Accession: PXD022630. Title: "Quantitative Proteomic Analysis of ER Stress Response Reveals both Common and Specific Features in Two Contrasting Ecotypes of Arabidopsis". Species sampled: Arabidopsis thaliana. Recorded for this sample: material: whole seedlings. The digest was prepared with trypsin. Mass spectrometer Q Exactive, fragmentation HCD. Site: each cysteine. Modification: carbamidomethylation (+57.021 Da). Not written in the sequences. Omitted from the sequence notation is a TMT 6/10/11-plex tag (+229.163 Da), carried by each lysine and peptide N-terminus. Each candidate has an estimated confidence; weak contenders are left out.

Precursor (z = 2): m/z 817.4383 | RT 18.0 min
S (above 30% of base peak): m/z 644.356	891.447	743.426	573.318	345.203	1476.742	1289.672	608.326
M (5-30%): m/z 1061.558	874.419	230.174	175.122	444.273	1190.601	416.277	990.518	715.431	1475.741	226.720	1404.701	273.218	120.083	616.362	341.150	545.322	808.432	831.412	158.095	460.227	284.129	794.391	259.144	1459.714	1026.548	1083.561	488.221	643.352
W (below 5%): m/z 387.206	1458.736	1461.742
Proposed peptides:
- DVEAVPGEGFQTR | 99%
Mods: only the fixed ones
Formula: C68[13C]4H113N18[15N]O24
Calculated mass: 1632.8310 Da
Precursor error: +19.0 ppm
Bond coverage: 9 of 12
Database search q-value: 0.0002
Ions assigned:
m/z 175.122: y1
m/z 608.326: y5
m/z 794.391: y7
m/z 891.447: y8
m/z 990.518: y9
m/z 1061.558: y10
m/z 1190.601: y11
m/z 1289.672: y12
m/z 345.203: b1
m/z 444.273: b2
m/z 573.318: b3
m/z 644.356: b4
m/z 743.426: b5
m/z 1026.548: b8
m/z 1083.561: b9
m/z 158.095: y1-17
m/z 259.144: y2-17
m/z 387.206: y3-17
m/z 874.419: y8-17
m/z 416.277: a2
m/z 545.322: a3
m/z 616.362: a4
m/z 715.431: a5
m/z 808.432: precursor-18^2
m/z 284.129: internal PGE
m/z 341.150: internal PGEG
m/z 488.221: internal PGEGF
m/z 120.083: immonium F
m/z 230.174: whole tag